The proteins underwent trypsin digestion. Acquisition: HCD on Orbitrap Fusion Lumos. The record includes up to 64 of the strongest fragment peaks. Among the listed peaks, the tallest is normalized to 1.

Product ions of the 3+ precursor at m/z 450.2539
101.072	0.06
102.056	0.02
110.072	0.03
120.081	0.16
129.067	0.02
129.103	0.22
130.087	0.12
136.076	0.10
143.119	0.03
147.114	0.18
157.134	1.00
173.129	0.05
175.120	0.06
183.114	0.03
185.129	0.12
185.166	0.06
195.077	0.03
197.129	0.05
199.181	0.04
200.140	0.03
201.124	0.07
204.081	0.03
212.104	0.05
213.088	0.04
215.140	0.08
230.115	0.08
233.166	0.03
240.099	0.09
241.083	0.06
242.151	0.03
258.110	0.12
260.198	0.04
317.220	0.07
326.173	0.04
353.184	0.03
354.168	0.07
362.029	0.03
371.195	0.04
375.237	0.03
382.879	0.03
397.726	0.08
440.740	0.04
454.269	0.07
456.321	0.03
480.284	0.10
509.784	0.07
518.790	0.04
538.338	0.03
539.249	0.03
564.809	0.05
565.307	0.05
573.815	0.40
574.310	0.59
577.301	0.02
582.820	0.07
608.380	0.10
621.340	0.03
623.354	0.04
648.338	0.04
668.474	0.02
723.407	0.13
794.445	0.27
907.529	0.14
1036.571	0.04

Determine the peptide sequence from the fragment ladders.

The 3+ precursor ion, m/z 450.2539, has neutral mass 1347.740 Da.

Starting from water plus a proton (19.018), the y series reads from the C-terminus:
y1 147.114: +128.096 = K
y2 260.198: +113.084 = L/I
y3 317.220: +57.022 = G
y4 480.284: +163.064 = Y
y5 608.380: +128.096 = K
y6 723.407: +115.027 = D
y7 794.445: +71.038 = A
y8 907.529: +113.084 = L/I
y9 1036.571: +129.042 = E
Gap from the last y ion to MH+: 312.18 = a gap (residues unknown)

Reading, N- to C-terminus: <312.18>ELADKYGLK (unresolved stretches are given as masses). I and L are not distinguished.

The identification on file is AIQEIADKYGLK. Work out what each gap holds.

AIQ weighs 312.180, for the gap of 312.18.
Its calculated mass is 1347.740 Da, and the precursor gives 1347.740.

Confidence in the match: almost certain, 99%
Fragment annotation: {"imm. Q": 101.072, "imm. E": 102.056, "y1-H2O": 129.103, "y1-NH3": 130.087, "imm. Y": 136.076, "y1": 147.114, "a2": 157.134, "b2": 185.129, "internal QE-CO": 230.115, "internal QE-H2O": 240.099, "internal IQ": 242.151, "internal QE": 258.110, "y2": 260.198, "y3": 317.220, "internal IQE-H2O": 353.184, "internal IQE": 371.195, "y7^2": 397.726, "y8^2": 454.269, "y4": 480.284, "y9-H2O^2": 509.784, "y9^2": 518.790, "y10-H2O^2": 573.815, "y10-NH3^2": 574.310, "y10^2": 582.820, "y5": 608.380, "y6": 723.407, "y7": 794.445, "y8": 907.529, "y9": 1036.571}